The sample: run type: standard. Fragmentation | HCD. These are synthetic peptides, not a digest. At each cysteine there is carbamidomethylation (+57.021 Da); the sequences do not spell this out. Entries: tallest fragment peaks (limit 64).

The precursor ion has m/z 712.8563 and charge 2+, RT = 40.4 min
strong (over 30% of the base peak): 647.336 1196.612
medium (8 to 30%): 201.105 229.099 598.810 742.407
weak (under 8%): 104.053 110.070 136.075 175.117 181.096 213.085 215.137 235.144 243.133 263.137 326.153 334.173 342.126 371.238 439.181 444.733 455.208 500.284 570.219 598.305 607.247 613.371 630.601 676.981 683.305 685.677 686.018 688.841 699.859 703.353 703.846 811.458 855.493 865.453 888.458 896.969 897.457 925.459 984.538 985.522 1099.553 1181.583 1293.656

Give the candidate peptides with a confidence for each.
1. MPPDEIEIEPVR, 99%

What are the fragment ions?
* 175.117 = y1+
* 371.238 = y3+
* 500.284 = y4+
* 613.371 = y5+
* 742.407 = y6+
* 855.493 = y7+
* 984.538 = y8+
* 1099.553 = y9+
* 1196.612 = y10+
* 598.810 = y10++
* 1293.656 = y11+
* 647.336 = y11++
* 229.099 = b2+
* 326.153 = b3+
* 570.219 = b5+
* 683.305 = b6+
* 201.105 = a2+
* 703.846 = parent-H2O++
* 213.085 = internal PD
* 215.137 = internal EI-CO
* 243.133 = internal EI
* 342.126 = internal PDE
* 439.181 = internal PPDE
* 104.053 = immonium M

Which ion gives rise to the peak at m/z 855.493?
The peak at m/z 855.493 is the ion y7+, which here means the last 7 residues (IEIEPVR), charge 1+.

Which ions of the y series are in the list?
y1, y3, y4, y5, y6, y7, y8, y9, y10 and y11.

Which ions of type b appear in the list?
b2, b3, b5 and b6.